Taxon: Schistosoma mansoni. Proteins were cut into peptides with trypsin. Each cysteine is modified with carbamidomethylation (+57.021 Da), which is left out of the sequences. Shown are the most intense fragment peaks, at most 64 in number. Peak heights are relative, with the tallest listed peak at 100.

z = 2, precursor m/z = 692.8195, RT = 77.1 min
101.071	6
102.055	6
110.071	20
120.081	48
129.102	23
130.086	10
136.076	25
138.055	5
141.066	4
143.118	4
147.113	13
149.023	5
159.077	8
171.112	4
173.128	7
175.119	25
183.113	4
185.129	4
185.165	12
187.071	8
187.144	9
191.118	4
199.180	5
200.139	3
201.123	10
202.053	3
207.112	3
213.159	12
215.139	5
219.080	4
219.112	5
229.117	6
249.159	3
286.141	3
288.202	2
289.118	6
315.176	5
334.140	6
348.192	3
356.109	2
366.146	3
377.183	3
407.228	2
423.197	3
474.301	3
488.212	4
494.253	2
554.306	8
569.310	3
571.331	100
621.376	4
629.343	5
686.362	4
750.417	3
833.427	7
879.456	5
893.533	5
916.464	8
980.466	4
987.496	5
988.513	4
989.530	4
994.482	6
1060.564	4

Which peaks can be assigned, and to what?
{"175.119": "y1", "571.331": "y5", "686.362": "y6", "833.427": "y7", "980.466": "y8", "187.071": "b2", "334.140": "b3", "554.306": "y5-NH3", "916.464": "y8-CH4SO", "987.496": "y9-CH4SO", "488.212": "b5-CH4SO", "159.077": "a2", "191.118": "int. AF-CO", "219.080": "int. AM[+15.9949]", "219.112": "int. AF", "366.146": "int. FAM[+15.9949]", "120.081": "imm F"}

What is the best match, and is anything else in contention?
{"N[+0.9840]AFAM[+15.9949]FDPGNKR": "98%"}